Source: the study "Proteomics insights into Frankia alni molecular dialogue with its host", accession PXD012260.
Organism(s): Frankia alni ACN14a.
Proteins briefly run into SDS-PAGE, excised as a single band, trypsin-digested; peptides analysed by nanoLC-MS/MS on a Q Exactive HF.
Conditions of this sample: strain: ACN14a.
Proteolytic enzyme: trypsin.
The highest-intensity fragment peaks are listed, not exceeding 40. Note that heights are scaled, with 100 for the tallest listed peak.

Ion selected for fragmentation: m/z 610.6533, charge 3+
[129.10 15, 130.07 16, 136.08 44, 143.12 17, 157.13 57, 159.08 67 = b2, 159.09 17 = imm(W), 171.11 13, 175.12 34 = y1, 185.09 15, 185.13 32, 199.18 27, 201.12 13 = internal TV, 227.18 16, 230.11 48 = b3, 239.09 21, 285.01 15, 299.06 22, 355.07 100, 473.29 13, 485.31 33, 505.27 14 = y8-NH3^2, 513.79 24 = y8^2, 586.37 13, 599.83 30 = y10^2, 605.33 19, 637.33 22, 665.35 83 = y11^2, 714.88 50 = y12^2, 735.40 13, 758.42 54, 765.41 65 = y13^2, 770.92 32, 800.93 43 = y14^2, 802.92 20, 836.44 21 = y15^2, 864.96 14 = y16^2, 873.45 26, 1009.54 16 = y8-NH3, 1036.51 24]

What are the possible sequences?
TGAATVMATPPRPAWFR
Reliability: near certain, 99%

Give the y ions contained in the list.
y1, y8, y10, y11, y12, y13, y14, y15 and y16.

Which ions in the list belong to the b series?
b2 and b3.